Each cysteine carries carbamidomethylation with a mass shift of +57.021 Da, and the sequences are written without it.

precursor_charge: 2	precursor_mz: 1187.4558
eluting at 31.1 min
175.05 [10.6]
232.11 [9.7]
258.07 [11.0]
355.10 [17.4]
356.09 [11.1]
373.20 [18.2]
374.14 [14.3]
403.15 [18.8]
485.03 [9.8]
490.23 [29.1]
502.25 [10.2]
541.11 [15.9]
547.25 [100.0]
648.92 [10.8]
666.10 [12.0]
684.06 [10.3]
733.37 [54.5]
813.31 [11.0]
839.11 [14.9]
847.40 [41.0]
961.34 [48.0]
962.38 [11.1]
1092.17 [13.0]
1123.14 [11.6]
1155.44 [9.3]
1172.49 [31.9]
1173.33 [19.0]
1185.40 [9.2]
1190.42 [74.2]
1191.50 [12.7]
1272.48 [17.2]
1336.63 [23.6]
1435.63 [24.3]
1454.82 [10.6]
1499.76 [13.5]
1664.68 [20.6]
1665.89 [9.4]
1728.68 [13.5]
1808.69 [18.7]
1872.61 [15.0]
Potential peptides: {"EDQEGSGGDYM[Oxidation]PMNNWGSGNGR": 0.98}
Modifications: oxidation on M11
Theoretical neutral mass: 2372.9022 Da
Intensity explained: 65%
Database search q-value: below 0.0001
From protein: Insulin receptor substrate 4 (IRS4, O14654)
Location: 478-499
Taxon: Homo sapiens
Precursor neutral mass: 2372.897 Da
Stretches of unproven order: D2-Q3, G5-S6, G7-D9, G19-N20
Ion assignments:
y1: 175.05
y2: 232.11
b3-H2O: 355.10
b3: 373.20
y4: 403.15
b4-NH3: 485.03
y5: 490.23
b4: 502.25
b5-H2O: 541.11
y6: 547.25
y7: 733.37
y8: 847.40
y9: 961.34
y9 iso1: 962.38
y10: 1092.17
y21^2: 1123.14
y11-NH3: 1172.49
y11-NH3 iso1: 1173.33
b11: 1185.40
y12: 1336.63
y13: 1499.76
y16: 1728.68
y18: 1872.61

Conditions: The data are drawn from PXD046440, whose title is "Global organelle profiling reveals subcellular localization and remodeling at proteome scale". The study covers Homo sapiens and Human coronavirus OC43. The sample: strain: HEK293; material: cells. The protease used was trypsin. Fragmentation by HCD; spectra measured on Orbitrap Fusion Lumos. Fragments were measured at unit resolution, so match them within 0.5 m/z.